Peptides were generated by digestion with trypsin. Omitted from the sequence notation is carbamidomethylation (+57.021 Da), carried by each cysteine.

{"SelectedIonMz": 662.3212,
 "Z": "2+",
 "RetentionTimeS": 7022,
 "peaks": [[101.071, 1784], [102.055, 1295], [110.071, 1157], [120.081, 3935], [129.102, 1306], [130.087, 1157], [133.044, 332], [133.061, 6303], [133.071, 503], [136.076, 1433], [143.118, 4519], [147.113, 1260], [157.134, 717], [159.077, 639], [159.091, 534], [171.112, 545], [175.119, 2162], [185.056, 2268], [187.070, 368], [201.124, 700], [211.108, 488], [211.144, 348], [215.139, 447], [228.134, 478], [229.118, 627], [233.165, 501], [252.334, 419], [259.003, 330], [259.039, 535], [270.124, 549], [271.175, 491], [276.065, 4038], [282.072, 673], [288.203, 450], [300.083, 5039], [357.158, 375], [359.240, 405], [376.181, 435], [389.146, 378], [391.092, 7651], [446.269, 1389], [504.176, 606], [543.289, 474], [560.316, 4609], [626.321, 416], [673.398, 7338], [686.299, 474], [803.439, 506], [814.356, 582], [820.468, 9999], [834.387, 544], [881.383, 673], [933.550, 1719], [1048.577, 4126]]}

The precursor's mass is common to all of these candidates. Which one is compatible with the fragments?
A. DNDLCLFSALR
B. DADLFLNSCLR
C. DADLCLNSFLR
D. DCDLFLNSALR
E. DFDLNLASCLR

Pick D, DCDLFLNSALR.

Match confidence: firm
Peak annotations:
immonium F 120.081
immonium C(cam) 133.044
int SA 159.077
y1 175.119
int DL-CO 201.124
int LN 228.134
int DL 229.118
y2-NH3 271.175
b2 276.065
y2 288.203
y3 359.240
int CDL 389.146
b3 391.092
y4 446.269
b4 504.176
y5-NH3 543.289
y5 560.316
y6 673.398
y7-NH3 803.439
y7 820.468
y8 933.550
y9 1048.577